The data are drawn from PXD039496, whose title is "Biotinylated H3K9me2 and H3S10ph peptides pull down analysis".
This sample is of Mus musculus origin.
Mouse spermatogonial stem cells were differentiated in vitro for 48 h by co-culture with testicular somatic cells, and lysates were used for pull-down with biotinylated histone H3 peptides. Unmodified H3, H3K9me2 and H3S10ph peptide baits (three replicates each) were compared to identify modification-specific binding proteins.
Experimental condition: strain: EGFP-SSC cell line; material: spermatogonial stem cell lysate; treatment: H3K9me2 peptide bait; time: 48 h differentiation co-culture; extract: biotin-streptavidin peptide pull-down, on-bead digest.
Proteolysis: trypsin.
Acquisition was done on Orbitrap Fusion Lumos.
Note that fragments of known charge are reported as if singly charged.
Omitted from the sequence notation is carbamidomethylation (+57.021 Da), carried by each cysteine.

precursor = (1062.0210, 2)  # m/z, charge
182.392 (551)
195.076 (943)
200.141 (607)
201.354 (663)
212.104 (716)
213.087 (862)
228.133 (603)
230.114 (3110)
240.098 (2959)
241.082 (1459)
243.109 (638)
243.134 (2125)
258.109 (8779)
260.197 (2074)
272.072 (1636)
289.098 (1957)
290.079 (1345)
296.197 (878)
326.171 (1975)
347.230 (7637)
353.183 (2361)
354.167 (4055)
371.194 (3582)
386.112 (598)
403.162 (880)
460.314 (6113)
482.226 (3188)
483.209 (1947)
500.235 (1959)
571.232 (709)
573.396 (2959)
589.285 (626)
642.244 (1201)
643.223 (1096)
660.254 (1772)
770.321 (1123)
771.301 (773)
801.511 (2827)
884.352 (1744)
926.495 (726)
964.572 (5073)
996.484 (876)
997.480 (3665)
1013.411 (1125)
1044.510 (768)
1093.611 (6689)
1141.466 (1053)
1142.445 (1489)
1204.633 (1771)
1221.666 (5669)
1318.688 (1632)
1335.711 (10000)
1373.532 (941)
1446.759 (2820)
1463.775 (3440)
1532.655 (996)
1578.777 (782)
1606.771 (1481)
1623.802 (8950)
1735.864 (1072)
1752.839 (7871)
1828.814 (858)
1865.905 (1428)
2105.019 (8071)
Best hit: QEIECQNQEYS[+27.9949]LLLSIK
Conf.: 90%
PTMs: formylation on S11
Monoisotopic mass: 2122.0252 Da
Bond coverage: 13 of 16
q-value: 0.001
Protein match: Keratin, type I cytoskeletal 9 (KRT9, P35527)
Protein positions: 428-444
Species: Homo sapiens
Neutral mass: 2122.027 Da
What each peak is:
182.392 (551) <?>
195.076 (943) <?>
200.141 (607) <?>
201.354 (663) <?>
212.104 (716) <?>
213.087 (862) <?>
228.133 (603) <?>
230.114 (3110) <a2>
240.098 (2959) <b2-H2O>
241.082 (1459) <b2-NH3>
243.109 (638) <QN internal>
243.134 (2125) <EI internal>
258.109 (8779) <b2>
260.197 (2074) <y2>
272.072 (1636) <EC-H2O internal>
289.098 (1957) <CQ internal>
290.079 (1345) <EC internal>
296.197 (878) <?>
326.171 (1975) <?>
347.230 (7637) <y3>
353.183 (2361) <b3-H2O>
354.167 (4055) <b3-NH3>
371.194 (3582) <b3>
386.112 (598) <?>
403.162 (880) <IEC internal>
460.314 (6113) <y4>
482.226 (3188) <b4-H2O>
483.209 (1947) <b4-NH3>
500.235 (1959) <b4>
571.232 (709) <?>
573.396 (2959) <y5>
589.285 (626) <?>
642.244 (1201) <b5-H2O>
643.223 (1096) <?>
660.254 (1772) <b5>
770.321 (1123) <b6-H2O>
771.301 (773) <b6-NH3>
801.511 (2827) <y7>
884.352 (1744) <b7-H2O>
926.495 (726) <?>
964.572 (5073) <y8>
996.484 (876) <?>
997.480 (3665) <?>
1013.411 (1125) <b8-NH3>
1044.510 (768) <?>
1093.611 (6689) <y9>
1141.466 (1053) <b9-H2O>
1142.445 (1489) <b9-NH3>
1204.633 (1771) <y10-NH3>
1221.666 (5669) <y10>
1318.688 (1632) <y11-NH3>
1335.711 (10000) <y11>
1373.532 (941) <?>
1446.759 (2820) <y12-NH3>
1463.775 (3440) <y12>
1532.655 (996) <b12-H2O>
1578.777 (782) <?>
1606.771 (1481) <y13-NH3>
1623.802 (8950) <y13>
1735.864 (1072) <?>
1752.839 (7871) <y14>
1828.814 (858) <?>
1865.905 (1428) <y15>
2105.019 (8071) <?>